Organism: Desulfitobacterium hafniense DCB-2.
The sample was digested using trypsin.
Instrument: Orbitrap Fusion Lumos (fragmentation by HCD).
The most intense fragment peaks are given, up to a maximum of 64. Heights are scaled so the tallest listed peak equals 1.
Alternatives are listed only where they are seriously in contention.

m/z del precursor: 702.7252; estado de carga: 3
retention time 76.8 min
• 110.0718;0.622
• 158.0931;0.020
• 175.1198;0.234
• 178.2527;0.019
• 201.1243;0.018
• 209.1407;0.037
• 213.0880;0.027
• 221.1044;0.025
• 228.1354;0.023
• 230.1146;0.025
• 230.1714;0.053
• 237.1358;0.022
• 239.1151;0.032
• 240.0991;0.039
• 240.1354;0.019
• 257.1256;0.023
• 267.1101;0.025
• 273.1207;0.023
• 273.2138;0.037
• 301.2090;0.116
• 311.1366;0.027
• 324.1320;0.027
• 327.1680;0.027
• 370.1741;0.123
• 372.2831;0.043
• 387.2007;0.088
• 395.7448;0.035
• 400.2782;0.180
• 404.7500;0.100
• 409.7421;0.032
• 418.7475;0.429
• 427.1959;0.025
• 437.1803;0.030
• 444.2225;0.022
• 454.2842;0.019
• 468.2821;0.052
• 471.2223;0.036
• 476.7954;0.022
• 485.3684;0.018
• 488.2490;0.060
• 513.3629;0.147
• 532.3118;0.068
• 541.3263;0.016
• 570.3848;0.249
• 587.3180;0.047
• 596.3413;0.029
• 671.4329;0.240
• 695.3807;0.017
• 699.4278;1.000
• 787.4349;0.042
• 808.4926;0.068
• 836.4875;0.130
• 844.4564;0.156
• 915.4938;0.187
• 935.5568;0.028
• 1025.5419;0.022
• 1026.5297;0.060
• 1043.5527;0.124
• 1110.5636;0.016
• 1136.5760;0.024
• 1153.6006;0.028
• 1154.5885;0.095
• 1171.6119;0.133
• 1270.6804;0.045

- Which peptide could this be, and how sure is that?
  1. (+229.16)-AVLGEHVQQAGSLVTPDR - 0.99

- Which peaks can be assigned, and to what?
  y1 = 175.1198, y3 = 387.2007, y4 = 488.2490, y5 = 587.3180, y7 = 787.4349, y8 = 844.4564, y9 = 915.4938, y10 = 1043.5527, y11 = 1171.6119, y12 = 1270.6804, b1 = 301.2090, b2 = 400.2782, b3 = 513.3629, b4 = 570.3848, b5 = 699.4278, b6 = 836.4875, b6²⁺ = 418.7475, b7 = 935.5568, b7²⁺ = 468.2821, b8²⁺ = 532.3118, b9²⁺ = 596.3413, y1-NH3 = 158.0931, y2-NH3 = 273.1207, y3-NH3 = 370.1741, y4-NH3 = 471.2223, y10-H2O = 1025.5419, y10-NH3 = 1026.5297, y11-H2O = 1153.6006, y11-NH3 = 1154.5885, b6-H2O²⁺ = 409.7421, b12-NH3²⁺ = 695.3807, a1 = 273.2138, a2 = 372.2831, a3 = 485.3684, a5 = 671.4329, a6 = 808.4926, int SL = 201.1243, int HV-CO = 209.1407, int PD = 213.0880, int VQ = 228.1354, int HV = 237.1358, int EH-CO = 239.1151, int QQ = 257.1256, int EH = 267.1101, int GEH = 324.1320, imm. H = 110.0718, cleaved tag = 230.1714

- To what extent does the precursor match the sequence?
  m/z (calc) = 702.7217; error = +5.0 ppm.

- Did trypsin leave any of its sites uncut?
  No, none.

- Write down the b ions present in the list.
  b1, b2, b3, b4, b5, b6, b7, b8 and b9.

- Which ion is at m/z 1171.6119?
  m/z 1171.6119 is y11: the last 11 residues (QQAGSLVTPDR), charge 1+.